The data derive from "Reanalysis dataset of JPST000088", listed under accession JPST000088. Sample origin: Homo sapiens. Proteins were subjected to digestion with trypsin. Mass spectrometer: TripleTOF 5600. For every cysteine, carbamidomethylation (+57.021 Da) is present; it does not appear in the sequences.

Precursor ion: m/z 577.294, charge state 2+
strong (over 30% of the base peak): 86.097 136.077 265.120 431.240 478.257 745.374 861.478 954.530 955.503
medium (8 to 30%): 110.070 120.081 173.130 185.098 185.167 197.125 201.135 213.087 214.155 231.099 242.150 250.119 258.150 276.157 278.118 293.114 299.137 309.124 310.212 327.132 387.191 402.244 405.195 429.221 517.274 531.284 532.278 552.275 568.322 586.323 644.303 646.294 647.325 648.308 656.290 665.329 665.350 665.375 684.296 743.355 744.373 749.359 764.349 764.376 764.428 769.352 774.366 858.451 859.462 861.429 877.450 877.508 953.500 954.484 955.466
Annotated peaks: [(276.157, "y2"), (405.195, "y3"), (552.275, "y4"), (665.350, "y5"), (764.428, "y6"), (861.478, "y7"), (431.240, "y7++"), (293.114, "b2"), (258.150, "y2-H2O"), (387.191, "y3-H2O"), (265.120, "a2"), (310.212, "internal PVL"), (586.323, "internal PVLFE"), (86.097, "Imm-L/I"), (120.081, "Imm-F"), (136.077, "Imm-Y")]
Proposed sequence: YEPVLFEEK (prob. 99%)
Modifications: none
Elemental formula: C55H80N10O17
Theoretical neutral mass: 1152.5703 Da
Cleavages seen: 6 of 8
From protein: Inward rectifier potassium channel 2 (KCNJ2, P63252)
Species: Homo sapiens
Stretches of unproven order: Y1-E2, E8-K9